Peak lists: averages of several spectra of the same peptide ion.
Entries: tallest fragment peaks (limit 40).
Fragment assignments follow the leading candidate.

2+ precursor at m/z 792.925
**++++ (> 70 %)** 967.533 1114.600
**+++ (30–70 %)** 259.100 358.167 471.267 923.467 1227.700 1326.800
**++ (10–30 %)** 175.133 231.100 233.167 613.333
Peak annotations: 967.53: y8+; 1114.60: y9+; 259.10: b2+; 358.17: b3+; 923.47: b8+; 471.27: b4+; 1227.70: y10+; 1326.80: y11+; 231.10: a2+
Call: EEVLFGFTNFLLR
Certainty: 90%
Could also be: n/a
Formula: C76H113N17O20 | Explained intensity: 86% | Order taken from the database: G6-T8, N9-R13

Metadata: Sample: Rattus norvegicus. The spectra were recorded with CID fragmentation.